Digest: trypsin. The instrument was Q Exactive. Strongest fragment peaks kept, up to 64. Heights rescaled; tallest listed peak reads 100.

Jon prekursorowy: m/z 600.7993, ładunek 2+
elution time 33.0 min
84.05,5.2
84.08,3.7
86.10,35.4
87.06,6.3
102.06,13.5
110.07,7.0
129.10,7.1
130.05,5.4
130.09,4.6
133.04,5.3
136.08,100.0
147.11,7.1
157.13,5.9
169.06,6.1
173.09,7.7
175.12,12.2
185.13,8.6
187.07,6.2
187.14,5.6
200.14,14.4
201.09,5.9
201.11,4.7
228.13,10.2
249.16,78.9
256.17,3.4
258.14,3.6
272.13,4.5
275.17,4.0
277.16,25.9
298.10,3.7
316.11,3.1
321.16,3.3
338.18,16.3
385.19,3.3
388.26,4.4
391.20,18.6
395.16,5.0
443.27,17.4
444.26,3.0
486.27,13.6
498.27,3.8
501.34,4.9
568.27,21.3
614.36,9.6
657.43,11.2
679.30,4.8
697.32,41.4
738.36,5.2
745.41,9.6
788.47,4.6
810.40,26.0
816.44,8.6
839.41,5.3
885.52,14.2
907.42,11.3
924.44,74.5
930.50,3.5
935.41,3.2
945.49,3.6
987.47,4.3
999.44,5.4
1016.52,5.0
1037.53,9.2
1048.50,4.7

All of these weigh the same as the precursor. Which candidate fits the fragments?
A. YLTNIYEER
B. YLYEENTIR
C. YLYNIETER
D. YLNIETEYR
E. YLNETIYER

The answer is D, YLNIETEYR. Per candidate, the matched b and y ions number 4 for A, 4 for B, 4 for C, 9 for D and 6 for E.

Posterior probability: 99%
Ion assignments:
y1 175.12
y2 338.18
y4 568.27
y5 697.32
y6 810.40
y7 924.44
y8 1037.53
b2 277.16
b3 391.20
y2-17 321.16
y5-18 679.30
y7-17 907.42
b4-18 486.27
a2 249.16
int(LN-28) 200.14
int(LN) 228.13
imm E-18 84.05
imm L/I 86.10
imm N 87.06
imm E 102.06
imm Y 136.08
Probable co-eluting peptide: EGEPMGVIIQK (2+), giving y1 147.11, b2 187.07, y2 275.17, b3 316.11, y3 388.26, y4 501.34, y6 657.43, y7 788.47, y8 885.52